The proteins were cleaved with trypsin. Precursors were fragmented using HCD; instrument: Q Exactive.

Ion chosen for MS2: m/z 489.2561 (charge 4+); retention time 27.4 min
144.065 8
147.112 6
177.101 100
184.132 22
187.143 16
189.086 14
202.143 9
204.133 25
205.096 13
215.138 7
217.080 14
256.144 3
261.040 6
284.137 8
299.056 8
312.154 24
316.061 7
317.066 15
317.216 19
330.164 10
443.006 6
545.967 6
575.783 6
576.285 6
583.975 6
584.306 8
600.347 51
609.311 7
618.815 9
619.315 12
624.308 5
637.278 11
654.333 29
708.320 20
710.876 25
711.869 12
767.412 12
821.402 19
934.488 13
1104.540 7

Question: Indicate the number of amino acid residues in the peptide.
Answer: 17 residues in total.

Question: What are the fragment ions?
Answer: y1 = 147.112, a2 = 177.101, TL-28 internal = 187.143, DT-28 internal = 189.086, y2 = 204.133, b2 = 205.096, TL internal = 215.138, DT internal = 217.080, PW-28 internal = 256.144, PW internal = 284.137, DTL-18 internal = 312.154, y3 = 317.216, DTL internal = 330.164, y15^3 = 583.975, y15^3 13C = 584.306, y5 = 600.347, y10^2 = 618.815, y10^2 13C = 619.315, y11^2 = 654.333, y12^2 = 710.876, y13^2 = 767.412

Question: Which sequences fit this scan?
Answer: GFDTLLAHRPMDPWLGK, 99%

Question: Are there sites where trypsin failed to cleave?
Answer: No, none.